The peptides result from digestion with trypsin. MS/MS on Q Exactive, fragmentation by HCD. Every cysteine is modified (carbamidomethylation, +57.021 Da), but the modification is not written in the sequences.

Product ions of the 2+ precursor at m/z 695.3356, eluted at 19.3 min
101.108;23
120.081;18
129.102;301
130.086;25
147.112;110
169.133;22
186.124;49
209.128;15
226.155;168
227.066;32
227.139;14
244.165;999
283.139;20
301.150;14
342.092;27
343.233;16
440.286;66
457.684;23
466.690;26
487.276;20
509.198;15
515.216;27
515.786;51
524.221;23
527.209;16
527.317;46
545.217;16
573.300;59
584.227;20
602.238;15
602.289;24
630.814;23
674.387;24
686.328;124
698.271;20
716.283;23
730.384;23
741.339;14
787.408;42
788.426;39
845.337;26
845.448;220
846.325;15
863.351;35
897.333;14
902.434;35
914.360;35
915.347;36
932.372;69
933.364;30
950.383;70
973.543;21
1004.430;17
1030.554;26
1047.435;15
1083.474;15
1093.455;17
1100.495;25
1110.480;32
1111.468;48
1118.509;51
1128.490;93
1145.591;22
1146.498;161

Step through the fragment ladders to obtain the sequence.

The precursor at m/z 695.3356 with charge 2+ has a neutral mass of 1388.657 Da.

y ions in order from the C-terminus, measured from water plus a proton (19.018):
y1 147.112: +128.094 = K
y2 244.165: +97.053 = P
y3 343.233: +99.068 = V
y4 440.286: +97.053 = P
y5 527.317: +87.031 = S
y6 674.387: +147.070 = F
y7 788.426: +114.039 = N
y8 845.448: +57.022 = G
y9 973.543: +128.095 = K
y11 1145.591: +172.048 = a gap (could be D + G, in either order)
Intact peptide (MH+) less the final y ion: 244.07 = a gap (could be D + E, or M(+15.99) + P, in either order)

The b-ion series, read from the N-terminus, with a start of 1.007 (one proton):
b? 545.217: +544.210 = a gap of unknown composition
b? 602.238: +57.021 = G
b? 716.283: +114.045 = N
b? 863.351: +147.068 = F
b? 950.383: +87.032 = S
b? 1047.435: +97.052 = P
b? 1146.498: +99.063 = V
Final b -> MH+ less water: 225.16 = a gap (could be K + P, in either order)

These steps get as far as [244.07][172.048]KGNFSPVPK, leaving the gaps open.

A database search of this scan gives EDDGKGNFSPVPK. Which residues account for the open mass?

The gap of 244.07 is ED, calculated 244.070.
The gap of 172.048 is DG, calculated 172.048.
Whole peptide: calculated 1388.657 Da, measured 1388.657.

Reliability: almost certain, 99%
Peak annotations: immonium K at 101.108, immonium F at 120.081, y1-H2O at 129.102, y1-NH3 at 130.086, y1 at 147.112, internal GK at 186.124, y2-H2O at 226.155, b2-H2O at 227.066, y2-NH3 at 227.139, y2 at 244.165, internal DGK at 301.150, b3-H2O at 342.092, y3 at 343.233, y4 at 440.286, b9-H2O^2 at 466.690, y9^2 at 487.276, b10-H2O^2 at 515.216, y10^2 at 515.786, b10^2 at 524.221, b5-H2O at 527.209, y5 at 527.317, b5 at 545.217, y11^2 at 573.300, b6-H2O at 584.227, b6 at 602.238, y12^2 at 630.814, y6 at 674.387, precursor-H2O^2 at 686.328, b7-H2O at 698.271, b7 at 716.283, y7 at 788.426, b8-H2O at 845.337, y8 at 845.448, b8-NH3 at 846.325, b8 at 863.351, b9-H2O at 932.372, b9-NH3 at 933.364, b9 at 950.383, y9 at 973.543, b10 at 1047.435, a11 at 1118.509, b11-H2O at 1128.490, y11 at 1145.591, b11 at 1146.498